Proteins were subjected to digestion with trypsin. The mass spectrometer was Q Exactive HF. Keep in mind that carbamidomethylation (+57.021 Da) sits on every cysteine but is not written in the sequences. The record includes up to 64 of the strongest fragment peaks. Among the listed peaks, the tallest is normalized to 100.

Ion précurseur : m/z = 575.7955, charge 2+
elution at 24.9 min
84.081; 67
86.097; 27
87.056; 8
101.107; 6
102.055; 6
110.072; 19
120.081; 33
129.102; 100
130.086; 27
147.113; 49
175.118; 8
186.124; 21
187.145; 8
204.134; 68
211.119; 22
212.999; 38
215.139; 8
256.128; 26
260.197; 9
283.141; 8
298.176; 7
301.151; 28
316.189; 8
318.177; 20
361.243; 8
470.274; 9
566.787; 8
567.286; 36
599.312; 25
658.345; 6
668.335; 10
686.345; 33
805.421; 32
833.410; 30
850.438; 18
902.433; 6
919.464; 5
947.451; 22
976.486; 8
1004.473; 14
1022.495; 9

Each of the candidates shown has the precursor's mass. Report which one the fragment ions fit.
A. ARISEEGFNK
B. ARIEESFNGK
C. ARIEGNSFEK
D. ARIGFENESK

Option B: ARIEESFNGK.

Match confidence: secure
Explained peaks: immonium K-NH3 = 84.081; immonium L/I = 86.097; immonium N = 87.056; immonium K = 101.107; immonium E = 102.055; immonium F = 120.081; y1-H2O+ = 129.102; y1-NH3+ = 130.086; y1+ = 147.113; y2-H2O+ = 186.124; y2+ = 204.134; b2-NH3+ = 211.119; y3-NH3+ = 301.151; y3+ = 318.177; b4+ = 470.274; precursor-H2O++ = 566.787; precursor-NH3++ = 567.286; b5+ = 599.312; b6-H2O+ = 668.335; b6+ = 686.345; a7+ = 805.421; b7+ = 833.410; a8+ = 919.464; b8+ = 947.451; a9+ = 976.486; b9+ = 1004.473